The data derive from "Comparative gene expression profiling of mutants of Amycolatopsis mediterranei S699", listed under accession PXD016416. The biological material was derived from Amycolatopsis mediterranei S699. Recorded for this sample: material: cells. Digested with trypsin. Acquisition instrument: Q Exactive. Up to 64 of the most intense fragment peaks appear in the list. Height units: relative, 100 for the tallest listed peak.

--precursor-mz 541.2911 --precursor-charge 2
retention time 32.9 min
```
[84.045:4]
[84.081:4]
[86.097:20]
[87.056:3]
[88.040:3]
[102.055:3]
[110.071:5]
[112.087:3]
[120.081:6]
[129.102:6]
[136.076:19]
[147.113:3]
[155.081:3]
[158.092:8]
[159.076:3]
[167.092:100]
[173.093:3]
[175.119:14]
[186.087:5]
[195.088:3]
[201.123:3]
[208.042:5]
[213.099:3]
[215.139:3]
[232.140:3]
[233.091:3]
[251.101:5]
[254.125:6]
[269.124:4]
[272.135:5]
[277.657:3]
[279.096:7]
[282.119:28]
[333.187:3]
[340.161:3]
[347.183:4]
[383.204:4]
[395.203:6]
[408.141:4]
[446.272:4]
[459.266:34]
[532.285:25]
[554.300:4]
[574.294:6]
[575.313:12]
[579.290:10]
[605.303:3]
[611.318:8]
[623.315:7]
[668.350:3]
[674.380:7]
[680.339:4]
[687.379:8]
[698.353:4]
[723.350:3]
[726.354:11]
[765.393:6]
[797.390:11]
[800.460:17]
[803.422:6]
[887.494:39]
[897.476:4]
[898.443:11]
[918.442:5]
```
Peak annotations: 175.119 is y1, 459.266 is y4, 574.294 is y5, 687.379 is y6, 800.460 is y7, 887.494 is y8, 282.119 is b2, 395.203 is b3, 623.315 is b5, 680.339 is b6, 158.092 is y1-NH3, 272.135 is y2-NH3, 605.303 is b5-H2O, 167.092 is a1, 254.125 is a2, 532.285 is precursor-H2O++, 201.123 is internal-SL, 86.097 is imm. L/I, 87.056 is imm. N, 88.040 is imm. D, 110.071 is imm. H, 112.087 is imm. R-NH3
ID: H[Carbamidomethyl]SLIDGINR
ID confidence: medium
Other possibilities: [Carbamidomethyl]-HSLIDGINR (very low)
From protein: Adenosylhomocysteinase (ahcY, A0A9R0UD78) | Protein positions: 254-262 | Protein's organism: Amycolatopsis mediterranei | Observed mass: 1080.568 Da